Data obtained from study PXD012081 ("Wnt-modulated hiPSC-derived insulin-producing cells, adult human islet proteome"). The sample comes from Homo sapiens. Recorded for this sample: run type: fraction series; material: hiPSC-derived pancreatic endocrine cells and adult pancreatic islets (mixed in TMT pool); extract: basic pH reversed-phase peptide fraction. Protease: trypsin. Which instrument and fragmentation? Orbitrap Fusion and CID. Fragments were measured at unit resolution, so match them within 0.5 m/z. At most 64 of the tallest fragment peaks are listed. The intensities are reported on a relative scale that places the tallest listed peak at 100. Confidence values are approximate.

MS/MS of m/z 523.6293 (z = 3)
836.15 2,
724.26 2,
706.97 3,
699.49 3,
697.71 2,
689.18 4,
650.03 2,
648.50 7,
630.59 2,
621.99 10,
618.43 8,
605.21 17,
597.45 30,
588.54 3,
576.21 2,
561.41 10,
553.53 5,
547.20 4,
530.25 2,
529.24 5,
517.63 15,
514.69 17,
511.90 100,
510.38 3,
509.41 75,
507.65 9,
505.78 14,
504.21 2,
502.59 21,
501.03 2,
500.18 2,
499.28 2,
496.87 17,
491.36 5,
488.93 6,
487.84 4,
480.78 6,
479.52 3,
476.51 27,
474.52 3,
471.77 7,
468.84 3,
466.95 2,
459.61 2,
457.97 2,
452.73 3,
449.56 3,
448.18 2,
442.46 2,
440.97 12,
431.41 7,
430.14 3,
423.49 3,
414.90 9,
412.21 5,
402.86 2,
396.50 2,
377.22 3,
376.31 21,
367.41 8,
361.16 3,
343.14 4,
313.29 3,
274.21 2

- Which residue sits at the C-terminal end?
  That is lysine (K).

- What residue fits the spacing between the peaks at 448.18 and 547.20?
  Measured gap 99.02 versus residue mass 99.07: a match to valine (V).

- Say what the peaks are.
  b4-H2O = 343.14, b4 = 361.16, y2(2+) = 367.41, y1 = 376.31, y1+i = 377.22, y3(2+) = 440.97, b5 = 448.18, y4(2+) = 476.51, y5(2+) = 511.90, prec-H2O(3+) = 517.63, b6 = 547.20, y6(2+) = 561.41, b10(2+) = 597.45, y7(2+) = 605.21, y8(2+) = 648.50, b8 = 689.18

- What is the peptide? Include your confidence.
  {"[Acetyl]-SGSSSVAAM[Oxidation]K[TMT6plex]K[TMT6plex]": "99%"}

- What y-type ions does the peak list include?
  y1, y2, y3, y4, y5, y6, y7 and y8.

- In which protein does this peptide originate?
  Guanine nucleotide-binding protein G(I)/G(S)/G(O) subunit gamma-5 (GNG5, P63218), residues 2 to 12.